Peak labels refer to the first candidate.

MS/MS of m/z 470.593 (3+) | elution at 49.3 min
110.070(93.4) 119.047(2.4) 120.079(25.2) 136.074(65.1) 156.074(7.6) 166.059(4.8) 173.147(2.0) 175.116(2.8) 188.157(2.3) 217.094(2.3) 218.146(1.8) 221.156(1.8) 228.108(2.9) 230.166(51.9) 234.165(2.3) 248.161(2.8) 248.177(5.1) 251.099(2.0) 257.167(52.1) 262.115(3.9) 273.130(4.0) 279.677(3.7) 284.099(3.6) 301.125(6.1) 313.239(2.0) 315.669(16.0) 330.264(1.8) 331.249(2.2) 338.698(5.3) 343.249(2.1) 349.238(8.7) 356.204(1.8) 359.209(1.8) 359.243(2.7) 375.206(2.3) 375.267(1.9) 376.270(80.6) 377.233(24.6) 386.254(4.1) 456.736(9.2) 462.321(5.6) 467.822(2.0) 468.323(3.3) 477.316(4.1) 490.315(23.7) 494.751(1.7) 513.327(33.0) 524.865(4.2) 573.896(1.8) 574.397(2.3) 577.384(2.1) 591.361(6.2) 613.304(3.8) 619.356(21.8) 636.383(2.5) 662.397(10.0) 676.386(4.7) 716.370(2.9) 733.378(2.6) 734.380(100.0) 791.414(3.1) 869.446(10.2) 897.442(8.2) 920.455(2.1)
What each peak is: 376.270 y1, 513.327 y2, 257.167 y2 2+, 676.386 y3, 338.698 y3 2+, 791.414 y4, 920.455 y5, 377.233 b1, 490.315 b2, 619.356 b3, 734.380 b4, 897.442 b5, 359.243 y1-NH3, 716.370 b4-H2O, 349.238 a1, 462.321 a2, 591.361 a3, 869.446 a5, 273.130 int(YH-CO), 301.125 int(YH), 110.070 immonium H, 120.079 immonium F, 136.074 immonium Y, 230.166 cleaved tag
Proposed peptides: {"[+229.1629]-FLEDYHK[+229.1629]": "99%"}
Monoisotopic mass: 1408.7756 Da | Backbone bonds with an ion: 6 of 6 | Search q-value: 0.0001 | Source protein: Tyrosine-protein phosphatase non-receptor type 3 (Ptpn3, A2ALK8) | Species: Mus musculus | Order not shown by the fragments: none

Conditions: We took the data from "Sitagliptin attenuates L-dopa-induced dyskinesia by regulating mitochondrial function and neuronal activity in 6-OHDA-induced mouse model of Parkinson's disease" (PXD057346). The sample was taken from Mus musculus. Experimental condition: run type: fraction series; material: striatum; mixed conditions: vehicle + L-dopa and sitagliptin + L-dopa; fraction: fraction 01. The protease used was trypsin. These are HCD spectra acquired on Orbitrap Exploris 240.